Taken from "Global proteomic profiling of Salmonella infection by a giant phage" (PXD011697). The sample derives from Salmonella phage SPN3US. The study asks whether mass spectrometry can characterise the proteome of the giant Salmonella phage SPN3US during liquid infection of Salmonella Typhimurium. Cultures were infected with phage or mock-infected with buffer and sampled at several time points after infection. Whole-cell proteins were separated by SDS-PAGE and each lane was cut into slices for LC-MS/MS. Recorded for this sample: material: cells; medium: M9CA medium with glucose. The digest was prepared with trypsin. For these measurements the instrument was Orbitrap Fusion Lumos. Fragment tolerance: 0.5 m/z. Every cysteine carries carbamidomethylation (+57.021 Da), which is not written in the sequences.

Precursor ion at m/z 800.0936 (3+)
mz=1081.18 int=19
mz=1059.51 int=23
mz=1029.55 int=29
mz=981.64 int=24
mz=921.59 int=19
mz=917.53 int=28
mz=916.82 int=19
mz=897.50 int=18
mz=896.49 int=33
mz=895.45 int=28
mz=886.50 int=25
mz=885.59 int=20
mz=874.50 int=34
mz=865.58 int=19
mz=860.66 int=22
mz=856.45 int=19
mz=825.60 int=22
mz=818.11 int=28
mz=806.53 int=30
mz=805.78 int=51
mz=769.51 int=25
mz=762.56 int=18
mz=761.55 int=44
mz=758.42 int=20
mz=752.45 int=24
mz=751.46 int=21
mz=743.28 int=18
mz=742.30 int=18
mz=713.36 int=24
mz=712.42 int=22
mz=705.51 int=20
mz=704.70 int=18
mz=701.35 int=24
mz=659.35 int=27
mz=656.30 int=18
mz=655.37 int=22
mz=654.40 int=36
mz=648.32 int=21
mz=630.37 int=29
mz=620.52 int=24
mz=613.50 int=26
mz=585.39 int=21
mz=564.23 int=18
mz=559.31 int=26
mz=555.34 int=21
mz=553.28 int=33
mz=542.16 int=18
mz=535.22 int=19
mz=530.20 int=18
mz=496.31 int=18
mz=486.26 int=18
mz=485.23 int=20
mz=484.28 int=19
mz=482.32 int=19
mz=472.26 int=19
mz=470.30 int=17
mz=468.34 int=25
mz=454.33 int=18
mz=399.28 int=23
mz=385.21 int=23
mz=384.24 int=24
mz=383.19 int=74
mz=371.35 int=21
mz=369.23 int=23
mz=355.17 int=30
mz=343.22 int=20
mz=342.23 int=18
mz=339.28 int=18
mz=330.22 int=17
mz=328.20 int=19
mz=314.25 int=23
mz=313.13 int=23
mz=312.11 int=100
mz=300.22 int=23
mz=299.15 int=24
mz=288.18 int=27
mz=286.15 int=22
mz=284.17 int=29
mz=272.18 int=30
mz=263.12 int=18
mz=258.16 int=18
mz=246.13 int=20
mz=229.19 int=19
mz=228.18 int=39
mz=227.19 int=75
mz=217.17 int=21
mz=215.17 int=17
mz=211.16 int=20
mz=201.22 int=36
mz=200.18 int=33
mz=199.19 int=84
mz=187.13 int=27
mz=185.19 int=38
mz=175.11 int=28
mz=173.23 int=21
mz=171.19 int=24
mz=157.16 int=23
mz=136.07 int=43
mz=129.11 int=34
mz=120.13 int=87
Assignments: none
Proposed peptide: no confident match
Observed mass: 2397.259 Da